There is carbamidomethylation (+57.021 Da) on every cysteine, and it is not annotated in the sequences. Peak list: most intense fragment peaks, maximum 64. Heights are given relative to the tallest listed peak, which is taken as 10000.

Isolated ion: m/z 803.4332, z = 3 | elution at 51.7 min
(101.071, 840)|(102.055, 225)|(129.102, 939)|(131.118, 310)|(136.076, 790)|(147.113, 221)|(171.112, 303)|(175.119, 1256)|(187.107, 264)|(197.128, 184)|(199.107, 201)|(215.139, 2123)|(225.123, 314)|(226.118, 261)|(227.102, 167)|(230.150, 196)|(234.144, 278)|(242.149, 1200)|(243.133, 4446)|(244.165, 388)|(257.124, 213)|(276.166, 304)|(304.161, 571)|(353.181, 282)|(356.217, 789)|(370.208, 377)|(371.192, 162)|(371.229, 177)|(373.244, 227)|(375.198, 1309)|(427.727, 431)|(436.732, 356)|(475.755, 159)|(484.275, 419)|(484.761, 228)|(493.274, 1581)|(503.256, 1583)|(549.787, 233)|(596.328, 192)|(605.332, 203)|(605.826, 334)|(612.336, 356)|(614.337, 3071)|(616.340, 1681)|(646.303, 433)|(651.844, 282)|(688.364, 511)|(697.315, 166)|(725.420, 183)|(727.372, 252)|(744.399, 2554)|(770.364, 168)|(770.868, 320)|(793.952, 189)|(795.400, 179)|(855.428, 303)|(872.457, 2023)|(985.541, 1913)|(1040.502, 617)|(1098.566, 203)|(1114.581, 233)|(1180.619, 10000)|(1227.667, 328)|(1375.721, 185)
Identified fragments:
  101.07 immonium Q
  102.06 immonium E
  171.11 int. AV
  175.12 y1
  215.14 int. LE-CO
  225.12 int. LE-H2O
  242.15 int. LQ
  243.13 int. LE
  257.12 int. QQ
  304.16 y2
  353.18 int. ELQ-H2O
  356.22 int. LEL
  370.21 int. LQQ
  371.19 int. ELQ
  375.20 y3
  427.73 y7-H2O 2+
  436.73 y7 2+
  484.28 int. LELQ
  493.27 y8 2+
  503.26 y4
  605.33 y10-H2O 2+
  605.83 y10-NH3 2+
  614.34 y10 2+
  616.34 y5
  727.37 y6-NH3
  744.40 y6
  855.43 y7-NH3
  872.46 y7
  985.54 y8
  1114.58 y9
  1227.67 y10
Hits:
#1 (+43.01)-GRAVQGAREGRLELQQLQAER (almost certain, 99%)
Modified residues: carbamylation on the N-terminus; Error: -0.6 ppm; Bond coverage: 10 of 20; From protein: Nestin (NES, P48681); Residues: 212-232; Order not fixed by the main ion series: G1-R11

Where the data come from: The sample is from Homo sapiens. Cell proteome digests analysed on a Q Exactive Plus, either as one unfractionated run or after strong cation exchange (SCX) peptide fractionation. Sample details: method: strong cation exchange fractionation; extract: strong cation exchange peptide fraction; fraction: SCX fraction 4. Note that fragmentation was by HCD.